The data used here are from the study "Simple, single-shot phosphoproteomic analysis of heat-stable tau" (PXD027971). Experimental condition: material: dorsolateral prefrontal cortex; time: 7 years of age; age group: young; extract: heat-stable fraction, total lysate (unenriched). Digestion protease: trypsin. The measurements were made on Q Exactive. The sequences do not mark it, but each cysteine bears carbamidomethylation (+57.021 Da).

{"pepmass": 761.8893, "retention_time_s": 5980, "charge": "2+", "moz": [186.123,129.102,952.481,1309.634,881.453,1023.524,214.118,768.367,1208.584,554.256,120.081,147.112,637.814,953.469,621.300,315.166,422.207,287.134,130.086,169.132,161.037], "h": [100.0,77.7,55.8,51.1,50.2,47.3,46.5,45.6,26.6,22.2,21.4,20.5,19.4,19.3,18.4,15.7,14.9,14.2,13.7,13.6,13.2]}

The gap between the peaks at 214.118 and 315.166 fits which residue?
With a residue mass of 101.048, threonine (T) matches the gap of 101.048.

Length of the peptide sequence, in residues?
15 residues long.

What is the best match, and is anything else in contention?
* NVTGQAALFQASGMK, 99%

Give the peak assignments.
F immonium at 120.081; y1-H2O at 129.102; y1-NH3 at 130.086; y1 at 147.112; a2 at 186.123; b2 at 214.118; internal-TGQ at 287.134; b3 at 315.166; y4 at 422.207; b6-NH3 at 554.256; y6 at 621.300; y7 at 768.367; y8 at 881.453; y9 at 952.481; y10 at 1023.524

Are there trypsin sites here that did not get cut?
None.